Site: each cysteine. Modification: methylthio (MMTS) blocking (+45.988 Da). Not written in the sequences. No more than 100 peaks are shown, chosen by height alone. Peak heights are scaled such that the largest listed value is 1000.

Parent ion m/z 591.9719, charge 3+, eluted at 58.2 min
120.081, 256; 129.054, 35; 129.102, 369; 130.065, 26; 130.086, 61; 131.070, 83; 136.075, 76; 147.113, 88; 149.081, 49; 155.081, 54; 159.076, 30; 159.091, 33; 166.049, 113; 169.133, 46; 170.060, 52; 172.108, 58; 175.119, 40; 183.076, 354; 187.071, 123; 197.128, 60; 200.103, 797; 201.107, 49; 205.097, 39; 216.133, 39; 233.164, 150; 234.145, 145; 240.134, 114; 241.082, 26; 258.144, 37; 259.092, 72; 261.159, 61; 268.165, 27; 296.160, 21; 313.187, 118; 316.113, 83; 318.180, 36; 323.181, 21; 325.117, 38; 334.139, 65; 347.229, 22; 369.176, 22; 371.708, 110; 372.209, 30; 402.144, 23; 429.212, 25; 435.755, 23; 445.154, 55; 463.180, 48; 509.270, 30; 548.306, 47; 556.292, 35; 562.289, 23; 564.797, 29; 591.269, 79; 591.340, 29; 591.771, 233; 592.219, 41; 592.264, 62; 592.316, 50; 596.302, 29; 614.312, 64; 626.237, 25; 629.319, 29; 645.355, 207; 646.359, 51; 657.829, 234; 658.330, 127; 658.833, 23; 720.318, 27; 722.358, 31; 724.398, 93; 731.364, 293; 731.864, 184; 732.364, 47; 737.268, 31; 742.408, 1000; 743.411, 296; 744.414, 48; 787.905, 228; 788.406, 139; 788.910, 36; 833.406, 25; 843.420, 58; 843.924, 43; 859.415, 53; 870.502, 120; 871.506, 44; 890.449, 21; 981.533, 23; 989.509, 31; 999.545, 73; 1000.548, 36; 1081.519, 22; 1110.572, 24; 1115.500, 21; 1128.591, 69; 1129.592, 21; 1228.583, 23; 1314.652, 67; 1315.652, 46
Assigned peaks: y1 (147.113) | y2 (234.145) | y3 (347.229) | y6 (548.306) | y7 (645.355) | y7^2+ (323.181) | y8 (742.408) | y8^2+ (371.708) | y9 (870.502) | y9^2+ (435.755) | y10 (999.545) | y11 (1128.591) | y11^2+ (564.797) | y12^2+ (629.319) | y13 (1314.652) | y13^2+ (657.829) | y14^2+ (731.364) | y15^2+ (787.905) | b2 (200.103) | b3 (313.187) | y1-H2O (129.102) | y1-NH3 (130.086) | y2-H2O (216.133) | y8-H2O (724.398) | y10-H2O (981.533) | y11-H2O (1110.572) | y14-H2O^2+ (722.358) | y16-NH3^2+ (843.420) | b2-NH3 (183.076) | b3-NH3 (296.160) | a2 (172.108) | int(PG) (155.081) | int(GE-CO) (159.076) | int(GE) (187.071) | int(FG) (205.097) | int(LF-CO) (233.164) | int(EK-H2O) (240.134) | int(EE-H2O) (241.082) | int(EK) (258.144) | int(EE) (259.092) | int(LF) (261.159) | int(GEE) (316.113) | int(LFG) (318.180) | int(FGE) (334.139) | int(GEEE) (445.154) | int(FGEE) (463.180) | int(PPGGSL) (509.270) | imm(F) (120.081) | b2 isotope (201.107) | y8^2+ isotope (372.209) | y7 isotope (646.359) | y13^2+ isotope (658.330) | y13^2+ 2nd isotope (658.833) | y14^2+ isotope (731.864) | y14^2+ 2nd isotope (732.364) | y8 isotope (743.411) | y8 2nd isotope (744.414) | y15^2+ isotope (788.406) | y15^2+ 2nd isotope (788.910) | y16-NH3^2+ isotope (843.924) | y9 isotope (871.506) | y10 isotope (1000.548) | y11 isotope (1129.592) | y13 isotope (1315.652)
Candidates:
* AQLFGEEEKPPGGSLSK (0.99)
PTMs: none
Mass error: -0.3 ppm
Explained intensity: 81%
Backbone bonds with an ion: 13 of 16
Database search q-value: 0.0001
Measured neutral mass: 1772.894 Da
Residues whose order the peaks leave open: A1-Q2, G12-S14

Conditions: Organism: Marchantia polymorpha. The enzyme used for digestion was trypsin. Fragment spectra were generated by HCD and measured on Orbitrap Exploris 480.